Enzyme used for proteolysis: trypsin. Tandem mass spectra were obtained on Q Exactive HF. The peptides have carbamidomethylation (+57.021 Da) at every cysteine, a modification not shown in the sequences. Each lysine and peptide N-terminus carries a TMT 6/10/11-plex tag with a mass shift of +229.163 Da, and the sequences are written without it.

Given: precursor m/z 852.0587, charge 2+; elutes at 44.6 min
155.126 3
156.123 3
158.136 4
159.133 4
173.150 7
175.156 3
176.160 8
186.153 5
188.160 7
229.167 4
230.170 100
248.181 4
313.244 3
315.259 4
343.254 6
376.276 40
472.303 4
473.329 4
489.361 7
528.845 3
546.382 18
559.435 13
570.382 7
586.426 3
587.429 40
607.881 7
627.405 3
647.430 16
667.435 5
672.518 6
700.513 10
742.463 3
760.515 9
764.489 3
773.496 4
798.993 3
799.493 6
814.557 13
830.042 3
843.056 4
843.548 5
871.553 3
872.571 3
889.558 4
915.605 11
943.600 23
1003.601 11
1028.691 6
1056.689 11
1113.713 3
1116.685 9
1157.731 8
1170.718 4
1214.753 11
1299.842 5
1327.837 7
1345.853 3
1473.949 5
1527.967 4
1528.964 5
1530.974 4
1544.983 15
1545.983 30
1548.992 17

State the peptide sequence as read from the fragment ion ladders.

The precursor appears at m/z 852.0587 with charge 2+; its neutral mass is 1702.103 Da.

Reading the y ions from the C-terminus, with water plus a proton (19.018) as the start:
y1 376.276: +357.258 = K(+229.16)
y2 489.361: +113.085 = L/I
y3 546.382: +57.021 = G
y4 647.430: +101.048 = T
y5 760.515: +113.085 = L/I
y6 889.558: +129.043 = E
y7 1003.601: +114.043 = N
y8 1116.685: +113.084 = L/I
Beyond the last y ion, up to the whole peptide (MH+): 586.43 = K(+229.16) with the terminal +229.16

b series, read from the N-terminus, beginning at a proton (1.007):
b1 587.429: +586.422 = K(+229.16) with the terminal +229.16
b2 700.513: +113.084 = L/I
b3 814.557: +114.044 = N
b4 943.600: +129.043 = E
b5 1056.689: +113.089 = L/I
b6 1157.731: +101.042 = T
b7 1214.753: +57.022 = G
b8 1327.837: +113.084 = L/I
Subtracting water and the last b ion from MH+: 357.26 = K(+229.16)

The match is the peptide KINELTGIK. Its calculated mass is 1702.096 Da. The mass differences alone cannot distinguish L from I.

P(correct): 99%
Marked peaks: 376.276: y1 | 489.361: y2 | 546.382: y3 | 647.430: y4 | 760.515: y5 | 889.558: y6 | 1003.601: y7 | 1116.685: y8 | 587.429: b1 | 700.513: b2 | 814.557: b3 | 943.600: b4 | 472.303: b4++ | 1056.689: b5 | 528.845: b5++ | 1157.731: b6 | 1214.753: b7 | 607.881: b7++ | 1327.837: b8 | 871.553: y6-H2O | 559.435: a1 | 672.518: a2 | 915.605: a4 | 1028.691: a5 | 1299.842: a8 | 843.056: prec-H2O++ | 843.548: prec-NH3++ | 230.170: whole tag